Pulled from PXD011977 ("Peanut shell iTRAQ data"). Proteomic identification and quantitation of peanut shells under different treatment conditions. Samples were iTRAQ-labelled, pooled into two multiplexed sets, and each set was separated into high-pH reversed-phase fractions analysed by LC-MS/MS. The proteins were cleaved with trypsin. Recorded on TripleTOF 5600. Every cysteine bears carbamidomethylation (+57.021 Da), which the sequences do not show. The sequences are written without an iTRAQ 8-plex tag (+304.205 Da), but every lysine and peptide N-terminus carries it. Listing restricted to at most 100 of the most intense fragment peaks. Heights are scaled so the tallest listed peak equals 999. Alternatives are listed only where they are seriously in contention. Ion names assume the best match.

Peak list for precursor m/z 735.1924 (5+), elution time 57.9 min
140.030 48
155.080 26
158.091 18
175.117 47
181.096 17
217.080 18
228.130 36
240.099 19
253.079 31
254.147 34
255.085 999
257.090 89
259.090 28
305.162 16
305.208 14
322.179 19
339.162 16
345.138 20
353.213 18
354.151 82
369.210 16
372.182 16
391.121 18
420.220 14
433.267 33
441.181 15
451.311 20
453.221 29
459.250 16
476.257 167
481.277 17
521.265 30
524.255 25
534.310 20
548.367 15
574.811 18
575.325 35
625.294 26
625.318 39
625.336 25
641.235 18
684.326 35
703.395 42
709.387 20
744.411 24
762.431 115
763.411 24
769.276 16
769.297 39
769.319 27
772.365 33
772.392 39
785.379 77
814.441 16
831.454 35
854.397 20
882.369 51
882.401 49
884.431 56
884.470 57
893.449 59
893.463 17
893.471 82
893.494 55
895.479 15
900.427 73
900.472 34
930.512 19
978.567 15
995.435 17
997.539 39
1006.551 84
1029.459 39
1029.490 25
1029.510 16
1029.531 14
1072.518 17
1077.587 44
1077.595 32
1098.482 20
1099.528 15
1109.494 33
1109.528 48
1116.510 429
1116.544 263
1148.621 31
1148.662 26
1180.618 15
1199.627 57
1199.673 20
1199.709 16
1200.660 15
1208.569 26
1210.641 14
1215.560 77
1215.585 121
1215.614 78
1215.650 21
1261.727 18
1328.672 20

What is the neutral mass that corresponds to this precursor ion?
From (m/z − 1.00728) × 5 we get 3670.926 Da.

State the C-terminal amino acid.
R, arginine.

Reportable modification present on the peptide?
The answer is no.

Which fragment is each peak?
mz,ion
175.117,y1
476.257,y4
575.325,y5
703.395,y6
831.454,y7
930.512,y8
1199.673,y11
1328.672,y12
433.267,b1
534.310,b2
762.431,b4
893.471,b5
1006.551,b6
1077.595,b7
1148.621,b8
1261.727,b9
158.091,y1-NH3
744.411,b4-H2O

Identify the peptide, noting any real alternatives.
QTIDMLAALGMSDIPGVVQVEPTAVQQVPFGR
Assignment confidence: confident